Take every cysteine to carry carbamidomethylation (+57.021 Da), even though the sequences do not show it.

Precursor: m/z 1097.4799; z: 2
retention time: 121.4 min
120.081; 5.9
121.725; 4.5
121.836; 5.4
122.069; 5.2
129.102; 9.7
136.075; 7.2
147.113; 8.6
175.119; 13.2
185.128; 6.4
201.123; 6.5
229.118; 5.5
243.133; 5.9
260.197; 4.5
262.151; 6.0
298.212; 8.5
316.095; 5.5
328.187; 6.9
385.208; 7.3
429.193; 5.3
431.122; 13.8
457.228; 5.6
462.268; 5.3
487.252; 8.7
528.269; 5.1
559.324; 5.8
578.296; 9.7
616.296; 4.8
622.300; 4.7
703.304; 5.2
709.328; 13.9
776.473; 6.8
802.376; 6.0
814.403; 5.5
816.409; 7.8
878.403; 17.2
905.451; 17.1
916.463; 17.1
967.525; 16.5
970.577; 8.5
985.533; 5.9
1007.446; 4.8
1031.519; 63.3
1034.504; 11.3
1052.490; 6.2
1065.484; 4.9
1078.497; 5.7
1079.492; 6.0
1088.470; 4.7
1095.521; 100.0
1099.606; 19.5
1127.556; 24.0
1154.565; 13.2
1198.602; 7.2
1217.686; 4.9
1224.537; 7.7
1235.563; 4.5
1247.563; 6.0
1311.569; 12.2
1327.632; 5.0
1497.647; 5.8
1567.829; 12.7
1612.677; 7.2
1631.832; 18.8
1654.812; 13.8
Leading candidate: AENGPIDWSGDM(ox)PVSCSLSR
Confidence: almost certain, 99%
Mods: oxidation on M12; Molecular formula: C90H140N26O34S2; Calculated monoisotopic mass: 2192.9467 Da; Precursor error: -0.6 ppm; Bond coverage: 11 of 19; Protein's organism: Homo sapiens; Precursor neutral mass: 2192.945 Da
Labelled peaks:
  905.45 y8
  709.33 y6
  175.12 y1
  1311.57 y12
  1224.54 y11
  1612.68 y14
  1052.49 y9
  1247.56 y12-CH4SO
  262.15 y2
  1497.65 y13
  462.27 y4
  1065.48 p-CH4SO++
  1088.47 p-H2O++
  622.30 y5

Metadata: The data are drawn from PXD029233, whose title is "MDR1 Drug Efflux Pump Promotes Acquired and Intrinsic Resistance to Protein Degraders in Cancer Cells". The sample analysed here came from Homo sapiens. Proteins were digested with trypsin. Fragmentation = HCD.